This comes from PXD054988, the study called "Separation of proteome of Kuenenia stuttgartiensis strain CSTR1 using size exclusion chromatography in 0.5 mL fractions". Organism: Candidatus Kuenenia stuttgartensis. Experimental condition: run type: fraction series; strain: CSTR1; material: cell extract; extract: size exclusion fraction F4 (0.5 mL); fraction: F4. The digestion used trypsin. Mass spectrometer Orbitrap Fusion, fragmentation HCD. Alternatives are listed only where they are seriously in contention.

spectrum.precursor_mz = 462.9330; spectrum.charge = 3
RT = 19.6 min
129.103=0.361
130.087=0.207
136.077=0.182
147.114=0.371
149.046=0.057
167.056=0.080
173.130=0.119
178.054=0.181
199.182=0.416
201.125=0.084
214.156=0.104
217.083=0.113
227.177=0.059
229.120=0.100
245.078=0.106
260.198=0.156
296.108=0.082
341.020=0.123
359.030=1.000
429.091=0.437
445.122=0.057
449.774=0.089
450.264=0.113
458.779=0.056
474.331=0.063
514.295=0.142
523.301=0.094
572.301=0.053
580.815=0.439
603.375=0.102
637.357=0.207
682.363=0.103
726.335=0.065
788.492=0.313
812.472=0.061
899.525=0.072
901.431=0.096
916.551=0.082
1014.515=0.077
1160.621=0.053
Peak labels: y1-H2O (129.10); y1-NH3 (130.09); y1 (147.11); a2 (199.18); ID-CO internal (201.13); DE-CO internal (217.08); b2 (227.18); ID internal (229.12); DE internal (245.08); y2 (260.20); y8-H2O 2+ (449.77); y8-NH3 2+ (450.26); y8 2+ (458.78); y4 (474.33); y9-H2O 2+ (514.30); y9 2+ (523.30); y10-NH3 2+ (572.30); y10 2+ (580.82); y5 (603.38); y11 2+ (637.36); y7 (788.49); y8-NH3 (899.53); y8 (916.55); b9 (1014.52); y10 (1160.62)
Top hit: IIDEQGKETLLK (confidence 0.99)
Mods: none | Monoisotopic mass: 1385.7766 Da | Share of listed intensity explained: 59% | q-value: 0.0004 | Taxon: Kuenenia stuttgartiensis